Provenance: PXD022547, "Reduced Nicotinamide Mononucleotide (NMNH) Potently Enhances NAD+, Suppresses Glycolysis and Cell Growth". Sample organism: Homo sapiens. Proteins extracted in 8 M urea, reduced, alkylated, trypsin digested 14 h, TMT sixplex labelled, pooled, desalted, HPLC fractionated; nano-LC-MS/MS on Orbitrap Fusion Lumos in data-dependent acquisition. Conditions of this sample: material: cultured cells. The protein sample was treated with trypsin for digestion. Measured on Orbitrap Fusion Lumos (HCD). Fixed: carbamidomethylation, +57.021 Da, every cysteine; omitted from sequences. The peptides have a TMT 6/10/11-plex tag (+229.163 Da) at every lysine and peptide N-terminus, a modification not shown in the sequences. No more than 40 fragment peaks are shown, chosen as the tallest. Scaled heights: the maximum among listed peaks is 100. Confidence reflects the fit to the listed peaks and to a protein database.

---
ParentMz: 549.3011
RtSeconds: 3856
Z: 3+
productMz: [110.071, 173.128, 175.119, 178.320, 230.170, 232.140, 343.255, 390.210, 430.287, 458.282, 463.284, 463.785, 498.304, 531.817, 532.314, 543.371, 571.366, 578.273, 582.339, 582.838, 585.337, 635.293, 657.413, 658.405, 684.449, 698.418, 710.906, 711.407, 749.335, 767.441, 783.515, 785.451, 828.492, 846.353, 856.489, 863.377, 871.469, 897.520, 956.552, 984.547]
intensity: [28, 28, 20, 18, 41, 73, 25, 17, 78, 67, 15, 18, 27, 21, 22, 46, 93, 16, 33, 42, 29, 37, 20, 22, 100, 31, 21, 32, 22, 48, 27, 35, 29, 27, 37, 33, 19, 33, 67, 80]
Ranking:
1. IDILVNNGGMSQR (0.99)
Mods: only the fixed ones
Chemical formula: C66[13C]4H121N20[15N]O22S
Calculated mass: 1644.8820 Da
Error: -0.3 ppm
Intensity explained: 44%
Cleavages seen: 10 of 12
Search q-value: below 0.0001
Protein: Dehydrogenase/reductase SDR family member 7 (DHRS7, Q9Y394)
Measured neutral mass: 1644.881 Da
Stretches of unproven order: G9-M10, S11-Q12
Peak assignments: 684.449 = b4; 571.366 = b3; 430.287 = a2; 458.282 = b2; 543.371 = a3; 230.170 = cleaved tag; 635.293 = y6; 863.377 = y8; 846.353 = y8-NH3; 783.515 = b5; 343.255 = b1; 749.335 = y7; 175.119 = y1; 390.210 = y3; 578.273 = y5